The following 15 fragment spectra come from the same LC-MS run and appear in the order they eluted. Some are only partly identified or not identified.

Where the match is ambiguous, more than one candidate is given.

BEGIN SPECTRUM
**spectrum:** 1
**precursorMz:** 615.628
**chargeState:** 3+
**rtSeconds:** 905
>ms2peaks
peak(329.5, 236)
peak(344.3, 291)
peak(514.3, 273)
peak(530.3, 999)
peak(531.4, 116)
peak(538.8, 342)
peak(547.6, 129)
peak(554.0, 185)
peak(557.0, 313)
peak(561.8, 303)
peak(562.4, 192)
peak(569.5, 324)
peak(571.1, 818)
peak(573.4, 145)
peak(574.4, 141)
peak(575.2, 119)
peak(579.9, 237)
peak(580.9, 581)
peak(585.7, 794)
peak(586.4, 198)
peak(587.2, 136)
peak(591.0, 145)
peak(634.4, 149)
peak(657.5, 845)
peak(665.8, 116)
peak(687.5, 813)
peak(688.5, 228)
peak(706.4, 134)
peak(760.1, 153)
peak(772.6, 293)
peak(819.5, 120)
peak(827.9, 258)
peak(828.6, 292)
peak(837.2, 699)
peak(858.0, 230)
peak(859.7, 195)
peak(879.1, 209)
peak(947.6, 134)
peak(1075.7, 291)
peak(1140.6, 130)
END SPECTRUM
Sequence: SGRDTPASVDSIPLEWD
Chance of being right: 25%
Alternatives: something unlisted (prob. 75%)
Peak identities: y4 562.4 | y6 or b8 772.6 | y7 859.7

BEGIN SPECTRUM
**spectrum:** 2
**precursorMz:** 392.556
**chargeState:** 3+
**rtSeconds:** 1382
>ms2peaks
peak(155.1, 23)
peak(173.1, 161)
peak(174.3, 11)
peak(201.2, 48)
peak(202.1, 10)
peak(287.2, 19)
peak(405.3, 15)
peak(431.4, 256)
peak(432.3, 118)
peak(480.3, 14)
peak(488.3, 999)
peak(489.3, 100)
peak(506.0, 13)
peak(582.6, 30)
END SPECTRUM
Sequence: unknown

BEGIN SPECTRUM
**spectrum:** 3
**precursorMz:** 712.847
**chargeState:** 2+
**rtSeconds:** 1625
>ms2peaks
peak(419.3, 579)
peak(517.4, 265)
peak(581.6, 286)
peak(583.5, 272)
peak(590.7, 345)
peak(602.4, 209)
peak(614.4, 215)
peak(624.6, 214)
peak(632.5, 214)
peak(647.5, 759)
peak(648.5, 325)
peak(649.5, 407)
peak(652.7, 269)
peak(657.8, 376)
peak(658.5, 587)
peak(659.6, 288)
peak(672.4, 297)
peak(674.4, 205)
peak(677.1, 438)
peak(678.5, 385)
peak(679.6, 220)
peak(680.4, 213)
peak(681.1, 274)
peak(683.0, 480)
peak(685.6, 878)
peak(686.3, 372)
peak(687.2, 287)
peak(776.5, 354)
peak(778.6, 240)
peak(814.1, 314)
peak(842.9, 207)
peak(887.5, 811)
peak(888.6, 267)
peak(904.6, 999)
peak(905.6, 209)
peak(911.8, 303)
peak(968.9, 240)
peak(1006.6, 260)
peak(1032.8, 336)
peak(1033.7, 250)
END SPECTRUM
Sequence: MNFKQELN[Deamidated]GNTK
Chance of being right: 55%
Alternatives: something unlisted (prob. 45%)
Peak identities: y4 419.3 | y10²⁺ 590.7 | b5-NH3 632.5 | y6 647.5 | y6 iso1 648.5 | b5 649.5 | y7 776.5 | b6 778.6 | y8 904.6 | y8 iso1 905.6 | b8 1006.6 | y9 1032.8 | y9 iso1 1033.7

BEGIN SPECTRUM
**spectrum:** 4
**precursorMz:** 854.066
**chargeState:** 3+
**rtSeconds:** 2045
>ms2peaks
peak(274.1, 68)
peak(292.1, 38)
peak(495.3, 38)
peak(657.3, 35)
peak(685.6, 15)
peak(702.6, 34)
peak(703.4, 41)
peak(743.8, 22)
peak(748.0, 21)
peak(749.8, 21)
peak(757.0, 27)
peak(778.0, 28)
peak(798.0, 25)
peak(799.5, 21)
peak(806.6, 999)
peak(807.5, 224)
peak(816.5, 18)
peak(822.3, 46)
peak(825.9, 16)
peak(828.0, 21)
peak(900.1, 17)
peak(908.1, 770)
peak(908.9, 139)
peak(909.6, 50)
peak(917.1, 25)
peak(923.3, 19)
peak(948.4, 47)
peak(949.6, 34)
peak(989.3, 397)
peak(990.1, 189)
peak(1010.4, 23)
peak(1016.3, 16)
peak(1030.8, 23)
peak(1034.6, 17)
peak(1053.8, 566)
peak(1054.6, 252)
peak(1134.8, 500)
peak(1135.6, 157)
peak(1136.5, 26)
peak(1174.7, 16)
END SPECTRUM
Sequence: no reliable match

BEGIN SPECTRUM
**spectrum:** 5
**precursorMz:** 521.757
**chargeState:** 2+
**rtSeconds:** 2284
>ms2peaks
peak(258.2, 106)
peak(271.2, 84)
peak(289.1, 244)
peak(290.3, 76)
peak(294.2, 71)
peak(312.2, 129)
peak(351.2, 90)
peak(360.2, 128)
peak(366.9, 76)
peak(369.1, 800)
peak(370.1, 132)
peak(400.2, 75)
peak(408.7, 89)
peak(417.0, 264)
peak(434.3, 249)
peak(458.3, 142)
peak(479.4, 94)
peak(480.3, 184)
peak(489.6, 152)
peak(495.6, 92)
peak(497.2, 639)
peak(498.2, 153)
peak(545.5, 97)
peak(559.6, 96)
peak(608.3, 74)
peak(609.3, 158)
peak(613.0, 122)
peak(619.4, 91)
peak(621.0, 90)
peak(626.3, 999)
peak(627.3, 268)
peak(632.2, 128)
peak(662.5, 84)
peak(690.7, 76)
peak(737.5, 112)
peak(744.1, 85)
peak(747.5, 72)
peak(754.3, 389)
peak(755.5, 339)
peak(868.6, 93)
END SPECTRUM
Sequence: [Formyl]-FLQEQGHR
Chance of being right: 85%
Alternatives: something unlisted (prob. 15%)
Modified residues: formylation on the N-terminus | Molecular formula: C45H67N15O14 | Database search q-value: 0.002
Peak identities: b2-H2O 271.2 | b2 289.1 | y2-H2O 294.2 | y2 312.2 | y3-H2O 351.2 | y3 369.1 | y3 iso1 370.1 | b3-NH3 400.2 | b3 417.0 | y7²⁺ 434.3 | y4-NH3 480.3 | y4 497.2 | y4 iso1 498.2 | y5-H2O 608.3 | y5-NH3 609.3 | y5 626.3 | y5 iso1 627.3 | y6 754.3

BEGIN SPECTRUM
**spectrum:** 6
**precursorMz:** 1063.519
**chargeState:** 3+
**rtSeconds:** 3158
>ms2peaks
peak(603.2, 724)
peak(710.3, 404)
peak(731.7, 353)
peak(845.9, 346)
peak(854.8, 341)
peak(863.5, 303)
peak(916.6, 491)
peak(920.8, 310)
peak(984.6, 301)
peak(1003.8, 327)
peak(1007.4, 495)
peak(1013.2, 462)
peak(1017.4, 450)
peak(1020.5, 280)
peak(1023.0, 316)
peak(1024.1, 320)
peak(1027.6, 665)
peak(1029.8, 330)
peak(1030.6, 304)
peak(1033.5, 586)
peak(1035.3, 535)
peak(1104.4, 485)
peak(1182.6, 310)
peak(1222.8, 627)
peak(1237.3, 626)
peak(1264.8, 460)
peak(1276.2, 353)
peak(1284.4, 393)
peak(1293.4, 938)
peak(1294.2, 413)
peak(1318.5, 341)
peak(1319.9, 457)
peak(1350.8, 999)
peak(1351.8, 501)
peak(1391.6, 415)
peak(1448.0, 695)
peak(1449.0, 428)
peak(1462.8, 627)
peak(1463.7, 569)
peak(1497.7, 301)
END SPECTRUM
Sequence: GHVLFRPTVSQQQSC[Carbamidomethyl]PTC[Carbamidomethyl]STSLLN[Deamidated]GHFK at M+1
Chance of being right: 80%
Alternatives: GHVLFRPTVSQQ[Deamidated]QSC[Carbamidomethyl]PTC[Carbamidomethyl]STSLLN[Deamidated]GHFK (prob. 5%); something unlisted (prob. 15%)
Peak identities under the best match: y5 603.2 | b6 710.3 | b15²⁺ 863.5 | y8 916.6 | b9 1007.4 | y9 1017.4 | y10 1104.4 | b11 1222.8 | y11 1264.8 | b23²⁺ 1293.4 | b12 or b24²⁺ 1350.8 | y24²⁺ 1391.6 | y25²⁺ or b26²⁺ 1448.0 | y13 1462.8 | y13 iso1 1463.7 | y26²⁺ 1497.7

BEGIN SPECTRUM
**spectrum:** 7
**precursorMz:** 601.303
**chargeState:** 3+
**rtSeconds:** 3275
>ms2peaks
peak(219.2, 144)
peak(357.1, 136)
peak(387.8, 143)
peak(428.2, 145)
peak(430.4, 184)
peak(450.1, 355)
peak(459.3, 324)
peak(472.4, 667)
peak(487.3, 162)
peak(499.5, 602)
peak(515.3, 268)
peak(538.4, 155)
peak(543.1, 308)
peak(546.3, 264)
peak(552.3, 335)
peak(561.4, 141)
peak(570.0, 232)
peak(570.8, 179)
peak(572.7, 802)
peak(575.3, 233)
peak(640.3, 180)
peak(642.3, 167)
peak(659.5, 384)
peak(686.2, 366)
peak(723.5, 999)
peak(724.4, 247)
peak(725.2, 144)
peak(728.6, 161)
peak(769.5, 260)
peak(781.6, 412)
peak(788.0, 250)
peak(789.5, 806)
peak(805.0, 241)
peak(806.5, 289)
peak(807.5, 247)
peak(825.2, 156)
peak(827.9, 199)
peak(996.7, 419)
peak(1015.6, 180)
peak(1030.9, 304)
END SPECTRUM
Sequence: [Formyl]-ISQAVHAAHAEINEAGR
Chance of being right: 85%
Alternatives: something unlisted (prob. 15%)
Modified residues: formylation on the N-terminus | Molecular formula: C75H120N26O26 | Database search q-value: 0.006
Peak identities: b4 428.2 | y8²⁺ 430.4 | y13³⁺ 459.3 | b9²⁺ 472.4 | y5 546.3 | y11²⁺ 570.0 | b11²⁺ 572.7 | y6-NH3 642.3 | y6 659.5 | b13²⁺ 686.2 | y14²⁺ 723.5 | b8 806.5 | y9 996.7

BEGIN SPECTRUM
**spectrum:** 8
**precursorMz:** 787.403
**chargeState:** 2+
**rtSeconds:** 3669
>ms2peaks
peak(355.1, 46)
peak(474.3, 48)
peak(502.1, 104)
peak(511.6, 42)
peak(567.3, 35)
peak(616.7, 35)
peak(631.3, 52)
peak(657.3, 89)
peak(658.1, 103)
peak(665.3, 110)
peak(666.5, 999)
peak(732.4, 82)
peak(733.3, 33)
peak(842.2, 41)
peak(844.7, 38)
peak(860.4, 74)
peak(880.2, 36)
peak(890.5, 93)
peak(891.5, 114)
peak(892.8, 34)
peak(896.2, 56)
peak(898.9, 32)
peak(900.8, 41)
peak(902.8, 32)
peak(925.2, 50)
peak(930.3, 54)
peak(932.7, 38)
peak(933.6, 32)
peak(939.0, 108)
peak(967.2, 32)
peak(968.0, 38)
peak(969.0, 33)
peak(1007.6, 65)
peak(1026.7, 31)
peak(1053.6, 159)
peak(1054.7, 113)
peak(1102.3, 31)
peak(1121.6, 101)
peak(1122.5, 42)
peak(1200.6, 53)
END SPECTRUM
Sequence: LEPINFQTAADQAR
Chance of being right: 99%
Alternatives: nothing close
Modified residues: none | Molecular formula: C68H108N20O23 | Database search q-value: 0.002 | Termini: one end was not made by the enzyme
Peak identities: b5 567.3 | y6 631.3 | y12-H2O²⁺ 657.3 | y12²⁺ 666.5 | y7 732.4 | y7 iso1 733.3 | y8 860.4 | y9 1007.6 | y10 1121.6 | y10 iso1 1122.5 | b11 1200.6

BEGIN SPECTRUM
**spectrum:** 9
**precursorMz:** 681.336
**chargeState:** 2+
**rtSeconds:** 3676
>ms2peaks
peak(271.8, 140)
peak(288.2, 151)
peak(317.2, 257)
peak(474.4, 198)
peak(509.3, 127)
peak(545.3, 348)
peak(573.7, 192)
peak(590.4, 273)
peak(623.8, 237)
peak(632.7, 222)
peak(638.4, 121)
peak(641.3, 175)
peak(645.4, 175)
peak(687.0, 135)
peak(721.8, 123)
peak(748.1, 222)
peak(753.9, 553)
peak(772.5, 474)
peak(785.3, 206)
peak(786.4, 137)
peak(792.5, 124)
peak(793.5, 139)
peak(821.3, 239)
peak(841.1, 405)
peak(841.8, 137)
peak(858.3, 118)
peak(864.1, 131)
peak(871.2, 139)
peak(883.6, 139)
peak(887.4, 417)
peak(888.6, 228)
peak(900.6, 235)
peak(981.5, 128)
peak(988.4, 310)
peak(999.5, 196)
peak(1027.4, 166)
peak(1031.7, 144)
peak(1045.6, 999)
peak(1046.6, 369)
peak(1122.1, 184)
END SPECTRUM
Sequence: [Formyl]-C[Carbamidomethyl]KGTDVQAWIR
Chance of being right: 85%
Alternatives: C[Carbamidomethyl]K[Formyl]GTDVQAWIR (prob. 5%)
Localization is not certain.
Modified residues: formylation on the N-terminus and carbamidomethylation on C1 | Molecular formula: C58H92N18O18S | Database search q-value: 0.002
Peak identities under the best match: y2 288.2 | b2 317.2 | y3 474.4 | y4 545.3 | b5 590.4 | y6 772.5 | b8-NH3 871.2 | y7 887.4 | y7 iso1 888.6 | y8 988.4 | y9 1045.6 | y9 iso1 1046.6

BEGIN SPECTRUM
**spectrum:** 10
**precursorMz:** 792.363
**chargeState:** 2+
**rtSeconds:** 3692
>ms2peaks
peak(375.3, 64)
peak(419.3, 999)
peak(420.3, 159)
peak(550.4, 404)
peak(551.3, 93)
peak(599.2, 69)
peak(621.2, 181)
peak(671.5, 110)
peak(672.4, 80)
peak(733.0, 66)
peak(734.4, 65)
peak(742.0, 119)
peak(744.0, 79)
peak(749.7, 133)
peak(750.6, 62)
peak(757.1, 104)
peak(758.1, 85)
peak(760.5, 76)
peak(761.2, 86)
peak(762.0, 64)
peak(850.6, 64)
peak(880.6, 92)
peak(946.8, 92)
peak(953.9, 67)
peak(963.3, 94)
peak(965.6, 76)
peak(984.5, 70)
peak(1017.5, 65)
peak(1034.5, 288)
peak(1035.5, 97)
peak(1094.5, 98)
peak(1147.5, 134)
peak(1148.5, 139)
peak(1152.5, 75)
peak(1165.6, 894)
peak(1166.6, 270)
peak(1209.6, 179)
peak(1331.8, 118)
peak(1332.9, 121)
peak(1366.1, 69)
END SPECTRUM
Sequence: AFK[Formyl]DEDTQAMPFR
Chance of being right: 65%
Alternatives: [Formyl]-AFKDEDTQAMPFR (prob. 25%)
Localization is not certain.
Peak identities under the best match: b3 375.3 | y3 419.3 | y3 iso1 420.3 | y4 550.4 | y4 iso1 551.3 | y5 621.2 | b6 734.4 | y6 749.7 | y6 iso1 750.6 | y12²⁺ 757.1 | y7 850.6 | y8 965.6 | b9-NH3 1017.5 | b9 1034.5 | b9 iso1 1035.5 | y9 1094.5 | b10-H2O 1147.5 | b10-NH3 1148.5 | b10 1165.6 | b10 iso1 1166.6 | y10 1209.6

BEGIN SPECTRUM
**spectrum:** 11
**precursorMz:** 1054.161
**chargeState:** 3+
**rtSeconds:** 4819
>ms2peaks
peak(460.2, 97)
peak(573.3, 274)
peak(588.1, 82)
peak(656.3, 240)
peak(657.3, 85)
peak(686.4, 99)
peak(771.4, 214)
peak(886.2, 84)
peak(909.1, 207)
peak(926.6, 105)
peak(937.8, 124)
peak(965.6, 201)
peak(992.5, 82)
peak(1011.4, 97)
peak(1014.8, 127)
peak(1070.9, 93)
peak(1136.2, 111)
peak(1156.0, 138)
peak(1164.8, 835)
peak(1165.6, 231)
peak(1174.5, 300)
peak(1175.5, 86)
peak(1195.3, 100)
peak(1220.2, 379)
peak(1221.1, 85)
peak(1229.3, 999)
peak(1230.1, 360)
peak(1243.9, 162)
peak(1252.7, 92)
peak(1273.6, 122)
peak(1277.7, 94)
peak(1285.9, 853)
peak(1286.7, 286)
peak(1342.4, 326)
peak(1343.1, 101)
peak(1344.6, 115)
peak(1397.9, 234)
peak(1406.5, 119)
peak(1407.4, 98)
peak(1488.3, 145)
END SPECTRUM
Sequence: QGYQLIEGNQVLHSFTAVC[Carbamidomethyl]QDDGTWHR at M+1
Chance of being right: 80%
Alternatives: something unlisted (prob. 20%)
Peak identities: b4-NH3 460.2 | b5-NH3 573.3 | y9²⁺ 588.1 | y5 656.3 | y5 iso1 657.3 | b6-NH3 686.4 | y6 771.4 | y15²⁺ 909.1 | y24³⁺ 937.8 | y16²⁺ 965.6 | y25³⁺ 992.5 | y26³⁺ 1011.4 | y17²⁺ 1014.8 | y19²⁺ 1136.2 | y20²⁺ 1164.8 | y9 1174.5 | y9 iso1 1175.5 | b21²⁺ 1195.3 | y21-H2O²⁺ 1220.2 | y21²⁺ 1229.3 | b22²⁺ 1252.7 | y10 1273.6 | y22²⁺ 1285.9 | y23²⁺ 1342.4 | y11 1344.6 | y24²⁺ 1406.5

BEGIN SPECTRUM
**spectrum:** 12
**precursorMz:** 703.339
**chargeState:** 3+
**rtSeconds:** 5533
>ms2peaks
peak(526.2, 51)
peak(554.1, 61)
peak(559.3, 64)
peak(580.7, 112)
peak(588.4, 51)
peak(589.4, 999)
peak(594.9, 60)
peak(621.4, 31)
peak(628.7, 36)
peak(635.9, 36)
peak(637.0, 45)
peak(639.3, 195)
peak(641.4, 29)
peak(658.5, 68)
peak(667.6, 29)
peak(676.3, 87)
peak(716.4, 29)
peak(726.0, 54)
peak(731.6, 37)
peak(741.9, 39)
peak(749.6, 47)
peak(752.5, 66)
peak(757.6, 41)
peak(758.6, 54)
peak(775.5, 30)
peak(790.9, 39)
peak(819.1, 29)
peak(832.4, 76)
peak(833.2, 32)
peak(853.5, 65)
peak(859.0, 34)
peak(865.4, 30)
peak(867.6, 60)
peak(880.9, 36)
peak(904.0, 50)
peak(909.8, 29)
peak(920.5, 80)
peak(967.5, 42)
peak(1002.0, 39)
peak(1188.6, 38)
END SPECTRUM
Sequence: LGQSLDC[Carbamidomethyl]N[Deamidated]AEVYVVPWEK
Chance of being right: 70%
Alternatives: LGQ[Deamidated]SLDC[Carbamidomethyl]NAEVYVVPWEK (prob. 15%); something unlisted (prob. 15%)
Localization is not certain.
Peak identities under the best match: y4 559.3 | y5-NH3 641.4 | y5 658.5 | b12²⁺ 676.3 | y6 757.6 | b14²⁺ 775.5 | y7 920.5 | b11 1188.6

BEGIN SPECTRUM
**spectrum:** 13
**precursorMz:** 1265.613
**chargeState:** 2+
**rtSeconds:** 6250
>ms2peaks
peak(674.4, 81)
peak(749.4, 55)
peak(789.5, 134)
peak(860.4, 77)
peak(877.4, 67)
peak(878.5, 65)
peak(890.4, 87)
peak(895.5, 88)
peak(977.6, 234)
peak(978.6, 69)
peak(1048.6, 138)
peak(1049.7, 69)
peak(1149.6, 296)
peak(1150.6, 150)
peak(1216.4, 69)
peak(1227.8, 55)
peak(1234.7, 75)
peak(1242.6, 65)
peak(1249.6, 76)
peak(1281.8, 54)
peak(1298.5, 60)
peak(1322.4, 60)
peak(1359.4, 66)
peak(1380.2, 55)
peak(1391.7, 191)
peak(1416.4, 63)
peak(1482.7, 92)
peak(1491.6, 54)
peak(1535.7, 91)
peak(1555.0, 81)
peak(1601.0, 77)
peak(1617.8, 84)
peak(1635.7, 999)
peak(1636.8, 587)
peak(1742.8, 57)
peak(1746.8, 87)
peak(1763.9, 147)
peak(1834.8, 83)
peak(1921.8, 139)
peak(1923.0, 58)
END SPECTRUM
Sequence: NSLFFSAQPFEITASTN[Deamidated]NEGNLK
Chance of being right: 50%
Alternatives: NSLFFSAQPFEITASTNNEGN[Deamidated]LK (prob. 30%); NSLFFSAQPFEITASTNN[Deamidated]EGNLK (prob. 20%)
Localization is not certain.
Peak identities under the best match: y6 674.4 | b7-H2O 749.4 | y7 789.5 | b8-H2O 877.4 | y8 890.4 | b8 895.5 | y9 977.6 | y9 iso1 978.6 | y10 1048.6 | y10 iso1 1049.7 | y11 1149.6 | y11 iso1 1150.6 | y13 1391.7 | b13 1482.7 | b14-H2O 1535.7 | y15-H2O 1617.8 | y15 1635.7 | y15 iso1 1636.8 | y16-NH3 1746.8 | y16 1763.9 | y17 1834.8 | y18 1921.8 | y18 iso1 1923.0

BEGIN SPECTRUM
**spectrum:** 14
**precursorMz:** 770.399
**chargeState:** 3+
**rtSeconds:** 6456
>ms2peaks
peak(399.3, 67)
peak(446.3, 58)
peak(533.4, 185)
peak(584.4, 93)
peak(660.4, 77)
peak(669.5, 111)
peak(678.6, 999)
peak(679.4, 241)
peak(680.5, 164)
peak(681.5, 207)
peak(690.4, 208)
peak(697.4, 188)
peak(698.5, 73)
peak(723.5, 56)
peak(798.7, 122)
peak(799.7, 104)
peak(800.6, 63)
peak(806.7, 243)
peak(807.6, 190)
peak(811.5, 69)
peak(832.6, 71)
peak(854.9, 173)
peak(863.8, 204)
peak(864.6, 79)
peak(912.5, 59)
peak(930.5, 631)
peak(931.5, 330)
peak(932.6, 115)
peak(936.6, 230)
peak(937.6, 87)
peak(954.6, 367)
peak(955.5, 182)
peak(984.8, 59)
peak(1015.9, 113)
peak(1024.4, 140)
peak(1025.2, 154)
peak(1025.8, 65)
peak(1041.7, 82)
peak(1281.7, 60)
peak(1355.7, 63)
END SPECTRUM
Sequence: DILNQITK[Formyl]PNDVYSFSLASR
Chance of being right: 85%
Alternatives: something unlisted (prob. 15%)
Modified residues: formylation on K8 | Molecular formula: C102H161N27O34 | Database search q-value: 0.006
Peak identities: y4 446.3 | y5 533.4 | b5 584.4 | a6 or y12-H2O²⁺ 669.5 | y12²⁺ 678.6 | b12-H2O²⁺ 681.5 | b12²⁺ 690.4 | b6 697.4 | b6 iso1 698.5 | b14-H2O²⁺ or y14²⁺ 806.7 | y15²⁺ 863.8 | y8-H2O 912.5 | y8 930.5 | y8 iso1 931.5 | b8-H2O 936.6 | b8-H2O iso1 937.6 | b8 954.6 | b8 iso1 955.5 | y17²⁺ 984.8 | b18²⁺ 1024.4 | y12 1355.7

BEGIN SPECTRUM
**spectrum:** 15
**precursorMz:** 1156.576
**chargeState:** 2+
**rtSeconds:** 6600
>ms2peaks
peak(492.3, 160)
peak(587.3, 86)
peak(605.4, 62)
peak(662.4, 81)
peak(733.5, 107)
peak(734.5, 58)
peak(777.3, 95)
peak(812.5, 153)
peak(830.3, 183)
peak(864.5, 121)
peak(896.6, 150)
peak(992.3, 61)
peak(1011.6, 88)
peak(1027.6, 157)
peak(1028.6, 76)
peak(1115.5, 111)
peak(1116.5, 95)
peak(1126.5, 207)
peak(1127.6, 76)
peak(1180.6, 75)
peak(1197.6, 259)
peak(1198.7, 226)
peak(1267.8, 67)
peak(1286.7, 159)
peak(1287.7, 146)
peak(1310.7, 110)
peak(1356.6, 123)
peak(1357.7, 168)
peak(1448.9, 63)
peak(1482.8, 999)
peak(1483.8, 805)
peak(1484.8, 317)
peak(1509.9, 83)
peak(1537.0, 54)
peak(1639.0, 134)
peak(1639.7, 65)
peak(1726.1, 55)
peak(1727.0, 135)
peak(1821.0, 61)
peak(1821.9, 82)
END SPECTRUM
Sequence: VTEQESK[Formyl]PVQMMYQIGLFR
Chance of being right: 80%
Alternatives: something unlisted (prob. 20%)
Peak identities: y4 492.3 | b5 587.3 | y5 605.4 | y6 733.5 | y6 iso1 734.5 | b7-H2O 812.5 | b7 830.3 | y7 896.6 | y16²⁺ 992.3 | y8 1027.6 | y8 iso1 1028.6 | b11-H2O 1267.8 | y10 1286.7 | y10 iso1 1287.7 | y12 1482.8 | y12 iso1 1483.8 | y13 1639.0 | y14 1726.1 | b15 1821.0 | b15 iso1 1821.9

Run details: The sample originates from Homo sapiens. Recorded for this sample: material: blood plasma, immunodepleted of 14 abundant proteins. Proteins were proteolysed with trypsin. Setup: LTQ Orbitrap Elite, CID. Fragment tolerance: 0.5 m/z.